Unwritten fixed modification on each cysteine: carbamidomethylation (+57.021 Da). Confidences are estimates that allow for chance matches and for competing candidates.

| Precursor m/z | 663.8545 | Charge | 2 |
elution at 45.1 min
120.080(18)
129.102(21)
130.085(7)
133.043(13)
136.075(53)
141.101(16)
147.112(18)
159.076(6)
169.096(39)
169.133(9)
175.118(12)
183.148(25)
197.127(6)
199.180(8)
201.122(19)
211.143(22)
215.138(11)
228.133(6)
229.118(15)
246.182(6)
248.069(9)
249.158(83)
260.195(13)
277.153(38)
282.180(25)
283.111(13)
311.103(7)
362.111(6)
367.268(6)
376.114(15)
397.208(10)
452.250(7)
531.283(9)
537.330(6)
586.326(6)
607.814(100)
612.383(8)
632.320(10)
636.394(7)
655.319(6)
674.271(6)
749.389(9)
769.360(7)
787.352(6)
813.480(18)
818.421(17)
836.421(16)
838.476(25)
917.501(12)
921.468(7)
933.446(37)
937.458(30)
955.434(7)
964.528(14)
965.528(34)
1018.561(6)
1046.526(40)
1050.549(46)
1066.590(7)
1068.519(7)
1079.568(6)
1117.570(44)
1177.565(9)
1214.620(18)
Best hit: YILTSGMDSIVK - very strong, 99%
Mods: none; Elemental formula: C59H99N13O19S; Calculated mass: 1325.6901 Da; Bond coverage: 6 of 11; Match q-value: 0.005; Source protein: Cleavage stimulation factor 50 kDa subunit (cpf-1, Q19864); Location: 317-328; Species: Caenorhabditis elegans; Measured neutral mass: 1325.694 Da
Assigned peaks: y1 at 147.112 | y2 at 246.182 | y7 at 749.389 | y8 at 836.421 | y9 at 937.458 | y10 at 1050.549 | b2 at 277.153 | y1-18 at 129.102 | y1-17 at 130.085 | y8-18 at 818.421 | a2 at 249.158 | immonium Y at 136.075

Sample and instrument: In terms of species, the sample is from Caenorhabditis elegans. Sample conditions: material: embryos; treatment: heat stress (26 °C); extract: GFP-Trap immunoprecipitation. The digesting enzyme was trypsin. Mass spectrometer: Orbitrap Exploris 480. Fragmentation method: HCD.